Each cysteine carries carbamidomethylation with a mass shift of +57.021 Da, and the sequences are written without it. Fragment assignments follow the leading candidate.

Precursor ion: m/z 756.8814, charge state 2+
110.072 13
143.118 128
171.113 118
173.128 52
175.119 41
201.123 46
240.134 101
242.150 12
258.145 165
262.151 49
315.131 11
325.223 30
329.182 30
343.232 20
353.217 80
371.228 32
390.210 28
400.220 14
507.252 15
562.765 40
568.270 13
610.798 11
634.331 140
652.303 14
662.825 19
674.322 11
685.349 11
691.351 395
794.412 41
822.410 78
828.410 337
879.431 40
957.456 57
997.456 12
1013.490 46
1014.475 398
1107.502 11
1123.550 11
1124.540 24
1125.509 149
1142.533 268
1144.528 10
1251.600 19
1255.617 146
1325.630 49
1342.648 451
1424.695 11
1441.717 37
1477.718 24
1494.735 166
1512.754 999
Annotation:
175.119,y1 +R
262.151,y2 +S
390.210,y3 +Q
634.331,y5 +PF
691.351,y6 +G
828.410,y7 +H
957.456,y8 +Q(deam)
1014.475,y9 +G
1142.533,y10 +Q
1255.617,y11 +L
1342.648,y12 +S
1441.717,y13 +V
171.113,b2 +AV
258.145,b3 +S
371.228,b4 +L
685.349,b7 +QGQ(deam)
822.410,b8 +H
879.431,b9 +G
1123.550,b11 +PF
1251.600,b12 +Q
674.322,y6-NH3
997.456,y9-NH3
1125.509,y10-NH3
562.765,y10-H2O++
1325.630,y12-NH3
662.825,y12-H2O++
1424.695,y13-NH3
240.134,b3-H2O
353.217,b4-H2O
143.118,a2
343.232,a4
794.412,a8
1512.754,prec
173.128,int(SL-CO)
201.123,int(SL)
242.150,int(LQ)
315.131,int(QGQ(deam))
329.182,int(SLQ)
110.072,H immonium
Assignment: AVSLQGQ(deam)HGPFQSR - 0.99
Modifications: deamidation on Q7; Cleavages seen: 12 of 13; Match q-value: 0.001; Observed mass: 1511.748 Da

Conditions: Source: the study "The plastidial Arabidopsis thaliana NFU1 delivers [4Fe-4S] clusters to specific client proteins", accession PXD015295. organism=Arabidopsis thaliana. Sample details: material: seedlings; time: 14 days; extract: anti-GFP co-immunoprecipitate. The peptides result from digestion with trypsin. Acquisition was done on Q Exactive. Peaks come from MaxQuant's processed lists, in which most multiply charged fragments are given as 1+.